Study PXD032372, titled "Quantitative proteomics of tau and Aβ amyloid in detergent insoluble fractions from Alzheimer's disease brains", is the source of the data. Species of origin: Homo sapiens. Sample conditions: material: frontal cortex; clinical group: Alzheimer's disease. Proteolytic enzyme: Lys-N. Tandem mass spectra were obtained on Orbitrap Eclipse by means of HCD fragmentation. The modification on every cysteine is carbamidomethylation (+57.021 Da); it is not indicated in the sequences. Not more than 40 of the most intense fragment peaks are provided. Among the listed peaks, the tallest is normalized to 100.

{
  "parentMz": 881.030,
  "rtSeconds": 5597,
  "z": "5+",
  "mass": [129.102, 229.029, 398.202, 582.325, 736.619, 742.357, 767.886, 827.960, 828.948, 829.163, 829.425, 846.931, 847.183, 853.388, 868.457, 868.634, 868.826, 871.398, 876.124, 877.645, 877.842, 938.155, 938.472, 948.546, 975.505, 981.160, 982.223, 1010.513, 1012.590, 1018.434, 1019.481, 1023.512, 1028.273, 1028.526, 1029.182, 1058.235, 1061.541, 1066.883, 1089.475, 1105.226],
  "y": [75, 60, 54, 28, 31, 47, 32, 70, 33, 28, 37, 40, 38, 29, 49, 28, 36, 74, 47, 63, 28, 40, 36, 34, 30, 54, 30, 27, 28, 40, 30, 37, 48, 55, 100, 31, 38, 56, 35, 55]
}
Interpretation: KLQNQRGGRIFLQDIKKPDCDDWESGLNAM[Oxidation]ECALHLE
ID confidence: good, 90%
Lower-ranked matches: none in contention
Modifications: oxidation on M30 | Chemical formula: C187H298N56O61S3 | Theoretical neutral mass: 4400.1100 Da | Share of listed intensity explained: 43% | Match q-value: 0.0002 | From protein: Ferritin heavy chain (FTH1, P02794) | Residues the ladder does not order: K1-D14, I15-K16, P18-D22, S25-G26, A33-L34, H35-E37
Ions assigned: 398.202 = y3; 582.325 = y5; 742.357 = y6; 827.960 = b14^2; 853.388 = y7-18; 871.398 = y7; 876.124 = b22^3; 938.155 = b23^3; 948.546 = b16^2; 981.160 = b24^3; 1012.590 = b17^2; 1018.434 = y8; 1029.182 = b26^3; 1066.883 = b27^3; 1089.475 = y9